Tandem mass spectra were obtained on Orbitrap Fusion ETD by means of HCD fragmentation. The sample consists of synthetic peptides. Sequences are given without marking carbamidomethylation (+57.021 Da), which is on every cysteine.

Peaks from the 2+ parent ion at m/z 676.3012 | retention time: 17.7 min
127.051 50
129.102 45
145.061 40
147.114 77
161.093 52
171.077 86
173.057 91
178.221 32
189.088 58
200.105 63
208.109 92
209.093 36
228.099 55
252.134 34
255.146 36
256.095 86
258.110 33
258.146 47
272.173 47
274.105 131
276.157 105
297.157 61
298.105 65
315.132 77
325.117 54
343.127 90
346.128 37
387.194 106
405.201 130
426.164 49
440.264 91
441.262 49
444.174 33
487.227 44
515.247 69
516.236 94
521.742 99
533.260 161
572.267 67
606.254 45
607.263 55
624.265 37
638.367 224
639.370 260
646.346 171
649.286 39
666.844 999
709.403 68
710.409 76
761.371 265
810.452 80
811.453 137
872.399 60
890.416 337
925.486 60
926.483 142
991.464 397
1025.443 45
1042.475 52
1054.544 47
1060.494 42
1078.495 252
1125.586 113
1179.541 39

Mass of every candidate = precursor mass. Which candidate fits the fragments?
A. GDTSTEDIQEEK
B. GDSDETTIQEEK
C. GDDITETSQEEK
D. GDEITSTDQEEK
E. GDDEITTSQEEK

GDTSTEDIQEEK, labeled A.

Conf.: 99%
Peaks accounted for: y8+ at 991.464 | y7+ at 890.416 | y6+ at 761.371 | y9+ at 1078.495 | y5+ at 646.346 | y4+ at 533.260 | b3+ at 274.105 | y3+ at 405.201 | y3-H2O+ at 387.194 | y2+ at 276.157 | y4-NH3+ at 516.236 | b2+ at 173.057 | b4-H2O+ at 343.127 | b3-H2O+ at 256.095 | int(TS-H2O) at 171.077 | y1+ at 147.114 | y4-H2O+ at 515.247 | y7-H2O+ at 872.399 | int(TS) at 189.088 | int(TS-CO) at 161.093 | y2-H2O+ at 258.146 | y1-H2O+ at 129.102 | y8-H2O++ at 487.227 | y9-H2O+ at 1060.494 | a2+ at 145.061 | y10+ at 1179.541 | int(TED) at 346.128 | b5-H2O+ at 444.174 | int(QE) at 258.110
Another precursor seems to contribute: QPAQDTAPTPAPR, charge 2, m/z 675.35; its peaks: y2+ at 272.173 | b3+ at 297.157 | y4+ at 440.264 | y6+ at 638.367 | y7+ at 709.403 | y8+ at 810.452 | y9+ at 925.486